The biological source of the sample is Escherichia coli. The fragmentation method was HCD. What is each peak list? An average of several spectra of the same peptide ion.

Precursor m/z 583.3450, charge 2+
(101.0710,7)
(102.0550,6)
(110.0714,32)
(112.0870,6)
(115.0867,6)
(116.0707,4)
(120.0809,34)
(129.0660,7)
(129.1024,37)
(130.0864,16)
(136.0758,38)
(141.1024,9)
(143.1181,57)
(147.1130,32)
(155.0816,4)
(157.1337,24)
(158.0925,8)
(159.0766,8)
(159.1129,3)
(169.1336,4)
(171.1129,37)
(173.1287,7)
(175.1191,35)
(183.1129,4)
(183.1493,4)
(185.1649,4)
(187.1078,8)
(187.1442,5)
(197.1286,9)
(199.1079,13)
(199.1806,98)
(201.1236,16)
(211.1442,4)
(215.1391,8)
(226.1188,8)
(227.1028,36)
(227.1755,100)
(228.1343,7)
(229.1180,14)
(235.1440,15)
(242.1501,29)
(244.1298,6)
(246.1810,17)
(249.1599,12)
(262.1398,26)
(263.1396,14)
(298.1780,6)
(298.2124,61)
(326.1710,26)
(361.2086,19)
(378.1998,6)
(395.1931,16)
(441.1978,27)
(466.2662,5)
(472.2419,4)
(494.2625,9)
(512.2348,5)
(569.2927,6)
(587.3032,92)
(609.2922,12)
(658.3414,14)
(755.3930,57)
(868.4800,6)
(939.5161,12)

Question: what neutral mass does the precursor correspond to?
1164.675 Da, the result of (m/z minus 1.00728) times 2.

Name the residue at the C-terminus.
Lysine [K].

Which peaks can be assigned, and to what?
227.1755 is b2+; 199.1806 is a2+; 587.3032 is y5+; 298.2124 is b3+; 755.3930 is y7+; 129.1024 is y1-H2O+; 227.1028 is internal PE; 147.1130 is y1+; 441.1978 is internal PEVD; 326.1710 is internal PEV; 262.1398 is y2+; 361.2086 is y3+; 395.1931 is internal PAPE; 201.1236 is internal EV-CO; 130.0864 is y1-NH3+; 229.1180 is internal EV; 658.3414 is y6+; 199.1079 is internal PE-CO; 939.5161 is y9+; 609.2922 is internal PAPEVD; 494.2625 is internal PAPEV; 569.2927 is y5-H2O+; 868.4800 is y8+; 378.1998 is y7++; 102.0550 is imm. E; 244.1298 is y2-H2O+; 211.1442 is internal LP; 183.1493 is internal LP-CO; 472.2419 is y4-H2O+

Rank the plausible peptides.
IIALPAPEVDK, probability 99%

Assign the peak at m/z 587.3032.
The peak at m/z 587.3032 is the ion y5+, which here means the last 5 residues (PEVDK), charge 1+.